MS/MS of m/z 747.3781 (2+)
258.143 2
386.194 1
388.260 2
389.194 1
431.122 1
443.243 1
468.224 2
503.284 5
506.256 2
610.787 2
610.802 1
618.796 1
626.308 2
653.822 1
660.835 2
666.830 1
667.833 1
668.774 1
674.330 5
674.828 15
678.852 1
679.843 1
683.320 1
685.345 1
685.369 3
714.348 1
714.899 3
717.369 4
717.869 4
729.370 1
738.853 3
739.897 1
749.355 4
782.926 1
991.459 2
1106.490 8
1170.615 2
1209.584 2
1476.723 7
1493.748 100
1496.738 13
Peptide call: HWGDRPLEDLQK 0.99
Modified residues: none; Protein's organism: Caulobacter vibrioides; Neutral mass: 1492.742 Da; Stretches of unproven order: G3-P6, L7-E8, L10-Q11
Fragment annotation:
- y2-NH3, 258.143
- y3, 388.260
- y4, 503.284
- b11++, 674.330
- y11++, 678.852
- parent-NH3++, 738.853
- b6, 749.355
- b8, 991.459
- b9, 1106.490
- y10, 1170.615
- parent, 1493.748

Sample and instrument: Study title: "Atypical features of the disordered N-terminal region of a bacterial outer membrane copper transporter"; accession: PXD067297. The sample derives from Caulobacter vibrioides NA1000. Experimental condition: strain: NA1000; medium: PYE. Proteolysis: trypsin. Measured on timsTOF Pro.